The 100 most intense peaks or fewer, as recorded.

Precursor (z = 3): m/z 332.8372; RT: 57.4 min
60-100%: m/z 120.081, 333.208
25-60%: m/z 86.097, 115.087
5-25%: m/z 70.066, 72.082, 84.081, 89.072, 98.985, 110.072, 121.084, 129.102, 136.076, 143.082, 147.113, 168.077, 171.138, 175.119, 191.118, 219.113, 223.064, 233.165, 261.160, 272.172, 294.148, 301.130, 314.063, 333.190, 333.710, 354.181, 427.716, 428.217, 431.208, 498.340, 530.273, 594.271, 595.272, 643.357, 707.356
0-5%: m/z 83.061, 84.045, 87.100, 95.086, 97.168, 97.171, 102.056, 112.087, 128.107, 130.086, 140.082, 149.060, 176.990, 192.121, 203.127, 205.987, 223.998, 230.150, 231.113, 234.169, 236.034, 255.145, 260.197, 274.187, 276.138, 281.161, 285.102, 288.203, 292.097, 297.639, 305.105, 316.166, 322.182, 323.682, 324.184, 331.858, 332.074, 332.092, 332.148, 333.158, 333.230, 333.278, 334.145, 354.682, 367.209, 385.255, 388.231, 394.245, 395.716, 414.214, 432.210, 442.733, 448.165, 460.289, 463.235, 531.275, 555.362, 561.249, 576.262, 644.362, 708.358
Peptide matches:
1) AAFLYHM[+15.9949]K (confident, 99%)
Modifications: oxidation on M7
Molecular formula: C47H69N11O11S
Precursor mass error: -0.1 ppm
Explained intensity: 59%
Cleavages seen: 7 of 7
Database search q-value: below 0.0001
Protein: Nuclear pore complex protein Nup133 (Nup133, Q9VCW3)
Location: 560-567
Species: Drosophila melanogaster
Order taken from the database: none
Fragment ions:
120.081: imm. F
86.097: imm. L/I
115.087: a2+
233.165: internal-FL-CO
191.118: internal-AF-CO
594.271: y4+
143.082: b2+
530.273: y4-CH4SO+
294.148: y2+
84.081: imm. K-NH3
147.113: y1+
129.102: y1-H2O+
219.113: internal-AF
643.357: y5-CH4SO+
431.208: y3+
427.716: y6++
136.076: imm. Y
707.356: y5+
354.181: y5++
301.130: internal-YH
261.160: internal-FL
595.272: y4+ 13C
110.072: imm. H
428.217: y6++ 13C
121.084: imm. F 13C
130.086: y1-NH3+
414.214: internal-LYH
297.639: y4++
367.209: y3-CH4SO+
354.682: y5++ 13C
234.169: internal-FL-CO 13C
531.275: y4-CH4SO+ 13C
395.716: y6-CH4SO++
192.121: internal-AF-CO 13C
230.150: y2-CH4SO+
87.100: imm. L/I 13C
708.358: y5+ 13C
644.362: y5-CH4SO+ 13C
463.235: y7++
432.210: y3+ 13C
322.182: y5-CH4SO++
448.165: internal-YHM[+15.9949]
276.138: y2-H2O+
561.249: internal-LYHM[+15.9949]
285.102: internal-HM[+15.9949]
576.262: y4-H2O+

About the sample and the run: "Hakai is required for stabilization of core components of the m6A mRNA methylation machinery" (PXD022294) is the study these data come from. The biological material was derived from Drosophila melanogaster. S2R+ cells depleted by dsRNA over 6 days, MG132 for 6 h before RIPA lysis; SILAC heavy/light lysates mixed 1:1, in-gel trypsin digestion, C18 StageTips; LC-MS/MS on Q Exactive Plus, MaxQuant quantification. The sample: strain: S2R+; material: cells; genotype: control knockdown (lacZ dsRNA). Digestion of the proteins employed trypsin. Spectra were acquired by HCD fragmentation; the instrument was Q Exactive Plus.